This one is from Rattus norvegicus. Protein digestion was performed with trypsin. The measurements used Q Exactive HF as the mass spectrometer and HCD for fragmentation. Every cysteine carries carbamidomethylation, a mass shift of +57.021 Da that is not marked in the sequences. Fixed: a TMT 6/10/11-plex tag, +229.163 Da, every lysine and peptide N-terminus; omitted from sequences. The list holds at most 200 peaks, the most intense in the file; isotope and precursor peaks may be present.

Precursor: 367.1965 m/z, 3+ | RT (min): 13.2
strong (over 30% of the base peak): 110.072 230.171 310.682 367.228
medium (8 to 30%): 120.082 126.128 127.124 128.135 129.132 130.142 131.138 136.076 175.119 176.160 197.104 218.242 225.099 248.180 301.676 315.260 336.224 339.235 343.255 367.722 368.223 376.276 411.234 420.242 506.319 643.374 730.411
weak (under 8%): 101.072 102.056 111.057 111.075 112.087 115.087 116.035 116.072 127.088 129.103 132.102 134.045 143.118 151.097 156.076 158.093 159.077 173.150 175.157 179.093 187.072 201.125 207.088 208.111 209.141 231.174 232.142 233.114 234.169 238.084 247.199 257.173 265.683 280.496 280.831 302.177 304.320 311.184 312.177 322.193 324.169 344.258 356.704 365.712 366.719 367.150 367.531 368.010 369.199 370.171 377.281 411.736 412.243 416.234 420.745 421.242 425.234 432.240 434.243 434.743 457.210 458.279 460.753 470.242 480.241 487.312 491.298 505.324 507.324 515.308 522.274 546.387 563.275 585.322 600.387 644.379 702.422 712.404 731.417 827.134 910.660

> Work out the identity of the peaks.
* 110.072 = imm H
* 111.075 = imm H 13C
* 116.035 = y1-H2O
* 126.128 = reporter ion
* 127.124 = reporter ion
* 128.135 = reporter ion
* 129.132 = reporter ion
* 130.142 = reporter ion
* 131.138 = reporter ion
* 134.045 = y1
* 136.076 = imm Y
* 230.171 = whole tag
* 231.174 = whole tag 13C
* 233.114 = y2
* 315.260 = a1
* 322.193 = b3^2
* 324.169 = int SHV
* 343.255 = b1
* 344.258 = b1 13C
* 356.704 = b4-H2O^2
* 370.171 = y3
* 425.234 = b5-H2O^2
* 434.243 = b5^2
* 434.743 = b5^2 13C
* 457.210 = y4
* 506.319 = b2
* 507.324 = b2 13C
* 643.374 = b3
* 644.379 = b3 13C
* 712.404 = b4-H2O
* 730.411 = b4
* 731.417 = b4 13C

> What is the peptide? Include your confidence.
IYHSHVD
Conf.: confident, 98%
Not ruled out: none close

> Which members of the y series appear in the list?
y1, y2, y3 and y4.

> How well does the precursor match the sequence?
Theoretical m/z = 367.1960, thus error = +1.4 ppm.

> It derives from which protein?
Hephaestin (Heph, Q920H8), residues 184 to 190 (not unique: other genes encoding it, 1).